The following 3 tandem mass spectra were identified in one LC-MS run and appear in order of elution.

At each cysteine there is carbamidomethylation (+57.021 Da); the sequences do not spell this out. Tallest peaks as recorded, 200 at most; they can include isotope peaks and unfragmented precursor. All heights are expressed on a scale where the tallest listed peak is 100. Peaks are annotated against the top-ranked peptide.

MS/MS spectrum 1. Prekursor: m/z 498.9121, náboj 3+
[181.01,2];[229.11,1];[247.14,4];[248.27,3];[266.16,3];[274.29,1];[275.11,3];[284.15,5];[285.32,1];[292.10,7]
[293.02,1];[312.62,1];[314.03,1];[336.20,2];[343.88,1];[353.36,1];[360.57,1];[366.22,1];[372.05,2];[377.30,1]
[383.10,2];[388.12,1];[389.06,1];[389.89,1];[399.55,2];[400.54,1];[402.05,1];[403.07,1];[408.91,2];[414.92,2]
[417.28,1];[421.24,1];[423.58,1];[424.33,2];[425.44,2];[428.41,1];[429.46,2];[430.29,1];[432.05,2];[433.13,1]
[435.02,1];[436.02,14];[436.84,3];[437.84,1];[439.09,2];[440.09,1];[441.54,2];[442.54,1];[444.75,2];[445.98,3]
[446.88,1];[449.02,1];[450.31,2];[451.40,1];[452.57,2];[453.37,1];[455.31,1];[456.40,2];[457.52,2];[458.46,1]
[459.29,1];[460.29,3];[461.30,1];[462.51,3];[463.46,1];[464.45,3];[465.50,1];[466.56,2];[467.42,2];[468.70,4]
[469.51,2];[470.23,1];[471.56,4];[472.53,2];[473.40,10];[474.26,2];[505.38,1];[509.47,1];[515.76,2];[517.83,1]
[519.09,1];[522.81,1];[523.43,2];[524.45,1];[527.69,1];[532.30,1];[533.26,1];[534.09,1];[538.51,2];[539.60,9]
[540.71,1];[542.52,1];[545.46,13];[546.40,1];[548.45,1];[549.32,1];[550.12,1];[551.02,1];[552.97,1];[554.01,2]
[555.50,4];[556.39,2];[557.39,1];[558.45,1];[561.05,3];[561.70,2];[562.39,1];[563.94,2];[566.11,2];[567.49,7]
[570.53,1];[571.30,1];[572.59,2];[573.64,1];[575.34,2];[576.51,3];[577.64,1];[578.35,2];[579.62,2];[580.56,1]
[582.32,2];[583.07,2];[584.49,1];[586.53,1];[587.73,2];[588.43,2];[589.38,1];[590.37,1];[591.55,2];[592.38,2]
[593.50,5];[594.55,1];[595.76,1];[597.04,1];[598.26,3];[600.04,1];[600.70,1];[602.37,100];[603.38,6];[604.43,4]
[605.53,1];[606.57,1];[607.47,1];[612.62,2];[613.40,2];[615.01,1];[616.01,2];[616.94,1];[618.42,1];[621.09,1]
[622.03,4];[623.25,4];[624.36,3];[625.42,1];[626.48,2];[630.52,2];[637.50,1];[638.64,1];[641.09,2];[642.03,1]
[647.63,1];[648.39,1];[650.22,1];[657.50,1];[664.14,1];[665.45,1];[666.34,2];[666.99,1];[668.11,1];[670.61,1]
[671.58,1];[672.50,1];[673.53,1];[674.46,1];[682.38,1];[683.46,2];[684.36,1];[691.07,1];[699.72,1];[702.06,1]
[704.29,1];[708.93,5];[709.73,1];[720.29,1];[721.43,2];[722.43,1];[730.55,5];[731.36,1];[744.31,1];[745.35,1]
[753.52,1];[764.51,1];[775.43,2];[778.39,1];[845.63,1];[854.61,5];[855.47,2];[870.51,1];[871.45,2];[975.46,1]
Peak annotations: y4 at 460.29, y5 +D at 575.34, y11^2+ at 602.37, b2 +YK at 292.10, y4 M+1 at 461.30
Proposed sequence: YKPMAEAEDANKK
Conf.: very high
Other contenders: n/a
Mass error: -2.6 ppm
Bond coverage: 3 of 12
Protein's organism: Mus musculus

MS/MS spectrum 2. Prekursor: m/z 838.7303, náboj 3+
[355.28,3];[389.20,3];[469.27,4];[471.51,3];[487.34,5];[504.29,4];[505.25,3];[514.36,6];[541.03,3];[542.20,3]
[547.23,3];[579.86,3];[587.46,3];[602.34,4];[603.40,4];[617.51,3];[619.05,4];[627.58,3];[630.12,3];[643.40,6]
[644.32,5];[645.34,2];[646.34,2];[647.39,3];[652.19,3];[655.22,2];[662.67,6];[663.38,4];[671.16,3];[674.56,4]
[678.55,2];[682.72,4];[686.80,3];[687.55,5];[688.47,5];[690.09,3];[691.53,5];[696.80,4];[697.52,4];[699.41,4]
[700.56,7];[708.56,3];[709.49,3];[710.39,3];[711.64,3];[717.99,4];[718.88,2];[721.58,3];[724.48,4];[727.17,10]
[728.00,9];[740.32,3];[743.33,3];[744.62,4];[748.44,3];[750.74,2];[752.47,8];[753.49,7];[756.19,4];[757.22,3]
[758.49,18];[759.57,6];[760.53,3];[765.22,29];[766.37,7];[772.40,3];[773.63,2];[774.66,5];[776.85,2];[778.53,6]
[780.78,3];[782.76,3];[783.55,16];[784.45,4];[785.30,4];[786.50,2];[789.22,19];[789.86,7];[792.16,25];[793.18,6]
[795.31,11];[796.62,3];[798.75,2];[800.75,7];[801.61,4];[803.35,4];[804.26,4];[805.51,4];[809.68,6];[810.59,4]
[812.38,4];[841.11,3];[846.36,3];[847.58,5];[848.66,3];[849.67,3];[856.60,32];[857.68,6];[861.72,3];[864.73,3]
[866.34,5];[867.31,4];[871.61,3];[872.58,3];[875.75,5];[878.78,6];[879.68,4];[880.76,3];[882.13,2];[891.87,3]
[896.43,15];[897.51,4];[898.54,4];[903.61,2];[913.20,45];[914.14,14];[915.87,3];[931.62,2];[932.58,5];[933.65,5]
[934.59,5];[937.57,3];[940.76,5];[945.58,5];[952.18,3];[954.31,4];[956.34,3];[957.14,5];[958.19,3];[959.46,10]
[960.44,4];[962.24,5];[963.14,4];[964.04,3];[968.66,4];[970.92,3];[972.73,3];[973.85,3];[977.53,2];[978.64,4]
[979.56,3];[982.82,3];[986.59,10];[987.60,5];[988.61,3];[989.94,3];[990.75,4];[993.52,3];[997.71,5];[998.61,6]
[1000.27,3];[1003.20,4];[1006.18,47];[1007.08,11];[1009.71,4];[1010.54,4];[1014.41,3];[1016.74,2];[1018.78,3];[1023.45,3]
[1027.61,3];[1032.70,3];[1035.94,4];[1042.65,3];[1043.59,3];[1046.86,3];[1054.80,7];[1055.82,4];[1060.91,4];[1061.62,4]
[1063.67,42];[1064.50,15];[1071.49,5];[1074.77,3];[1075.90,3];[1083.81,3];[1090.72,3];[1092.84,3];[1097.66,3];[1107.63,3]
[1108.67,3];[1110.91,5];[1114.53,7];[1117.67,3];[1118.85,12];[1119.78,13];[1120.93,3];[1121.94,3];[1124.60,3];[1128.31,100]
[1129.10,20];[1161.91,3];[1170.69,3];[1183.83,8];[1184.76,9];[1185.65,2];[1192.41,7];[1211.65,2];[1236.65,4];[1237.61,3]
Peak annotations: y12^2+ at 727.17, y13^2+ +E at 792.16, y14^2+ +E at 856.60, y15^2+ +I at 913.20, y16^2+ +W at 1006.18, y17^2+ +D at 1063.67, y19^3+ +QE at 795.31, b6 at 803.35, b19^2+ at 1184.76, y18^3+ or b18^3+ at 752.47, y18^2+ or b18^2+ at 1128.31
Proposed sequence: MQEDWIEEECHRVEAQLALK
Conf.: very high
Other contenders: n/a
Mass error: +0.5 ppm
Bond coverage: 8 of 19

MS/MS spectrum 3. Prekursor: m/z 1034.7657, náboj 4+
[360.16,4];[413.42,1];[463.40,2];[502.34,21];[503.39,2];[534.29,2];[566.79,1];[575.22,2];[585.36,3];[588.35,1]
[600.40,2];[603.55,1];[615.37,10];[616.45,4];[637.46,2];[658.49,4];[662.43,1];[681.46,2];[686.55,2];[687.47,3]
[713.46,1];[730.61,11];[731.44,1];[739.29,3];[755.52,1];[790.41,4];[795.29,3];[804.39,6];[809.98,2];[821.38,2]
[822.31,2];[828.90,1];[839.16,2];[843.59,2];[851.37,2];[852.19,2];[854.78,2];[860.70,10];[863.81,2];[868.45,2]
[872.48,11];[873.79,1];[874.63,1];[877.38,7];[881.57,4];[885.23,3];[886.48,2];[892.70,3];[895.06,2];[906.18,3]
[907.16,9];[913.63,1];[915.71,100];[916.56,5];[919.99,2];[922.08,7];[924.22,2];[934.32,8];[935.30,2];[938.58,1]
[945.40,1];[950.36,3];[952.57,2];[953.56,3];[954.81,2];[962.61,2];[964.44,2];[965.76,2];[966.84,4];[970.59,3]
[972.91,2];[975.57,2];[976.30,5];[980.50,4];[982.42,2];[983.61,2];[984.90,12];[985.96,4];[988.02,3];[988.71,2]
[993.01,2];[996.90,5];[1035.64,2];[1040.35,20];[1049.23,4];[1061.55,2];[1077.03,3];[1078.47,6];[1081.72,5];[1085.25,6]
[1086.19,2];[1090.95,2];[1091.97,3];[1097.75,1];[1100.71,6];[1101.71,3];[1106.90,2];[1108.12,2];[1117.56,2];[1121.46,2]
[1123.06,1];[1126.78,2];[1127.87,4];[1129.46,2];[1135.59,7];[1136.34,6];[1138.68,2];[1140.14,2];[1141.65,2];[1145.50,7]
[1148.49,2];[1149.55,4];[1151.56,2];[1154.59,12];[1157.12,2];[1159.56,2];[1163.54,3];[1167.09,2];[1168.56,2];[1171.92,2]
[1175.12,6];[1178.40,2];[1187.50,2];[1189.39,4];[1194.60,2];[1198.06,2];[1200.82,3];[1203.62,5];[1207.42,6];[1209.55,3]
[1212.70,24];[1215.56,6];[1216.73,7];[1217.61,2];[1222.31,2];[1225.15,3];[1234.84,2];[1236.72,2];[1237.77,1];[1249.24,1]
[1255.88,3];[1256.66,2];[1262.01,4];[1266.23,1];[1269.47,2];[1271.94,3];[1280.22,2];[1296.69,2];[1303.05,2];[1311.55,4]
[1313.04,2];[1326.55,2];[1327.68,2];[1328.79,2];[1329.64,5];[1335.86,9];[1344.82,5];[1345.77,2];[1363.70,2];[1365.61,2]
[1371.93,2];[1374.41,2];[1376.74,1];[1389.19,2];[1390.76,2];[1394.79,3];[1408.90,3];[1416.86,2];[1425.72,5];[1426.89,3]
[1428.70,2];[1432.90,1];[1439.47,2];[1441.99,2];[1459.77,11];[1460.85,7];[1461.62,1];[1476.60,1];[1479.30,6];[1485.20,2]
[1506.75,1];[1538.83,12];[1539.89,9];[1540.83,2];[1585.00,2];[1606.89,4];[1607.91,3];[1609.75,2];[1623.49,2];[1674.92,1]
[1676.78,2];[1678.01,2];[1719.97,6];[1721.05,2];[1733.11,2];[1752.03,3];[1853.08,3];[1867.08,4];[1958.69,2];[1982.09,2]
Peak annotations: y7 at 877.38, y8 +S at 964.44, y9 +N at 1078.47, y10 +A at 1149.55, y11 +F at 1296.69, y12 +E at 1425.72, y13 +L at 1538.83, y16^2+ +PPP at 915.71, y19^2+ +EPL at 1085.25, b7 at 686.55, b9 +SV at 872.48, b11 +DL at 1100.71, b12 +D at 1215.56, b13 +E at 1344.82, b14 +D at 1459.77, b15 +F at 1606.89, b16 +L at 1719.97, b16^2+ at 860.70, b17^2+ +F at 934.32, b18^2+ +T at 984.90, b19-H2O^2+ at 1040.35, y4 or b5 at 502.34, y5 or b6 at 615.37, y6 or b14^2+ at 730.61, b11 M+1 at 1101.71, b13 M+1 at 1345.77, y12 M+1 at 1426.89, b14 M+1 at 1460.85, y13 M+1 at 1539.89, b15 M+1 at 1607.91, b16 M+1 at 1721.05
Proposed sequence: IPPPPLASVDLDEDFLFTEPLPPPLEFANSFDIPDDR
Conf.: very high
Other contenders: n/a
Mass error: -0.4 ppm
Bond coverage: 18 of 36

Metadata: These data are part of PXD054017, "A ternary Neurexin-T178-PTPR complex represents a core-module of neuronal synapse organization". Species in the dataset: Mus musculus and Rattus norvegicus. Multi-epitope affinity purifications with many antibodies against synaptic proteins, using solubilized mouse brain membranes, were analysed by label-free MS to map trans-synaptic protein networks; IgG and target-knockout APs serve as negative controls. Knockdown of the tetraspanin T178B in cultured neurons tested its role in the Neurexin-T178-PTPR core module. Sample conditions: material: brain membrane fraction; genotype: NRX3 knockout; treatment: affinity purification with anti-NRX3; method: Orbitrap Elite, CID top10. Digestion of the proteins employed trypsin. MS2 fragmentation method: CID. The fragment scans are low resolution (about ±0.5 m/z).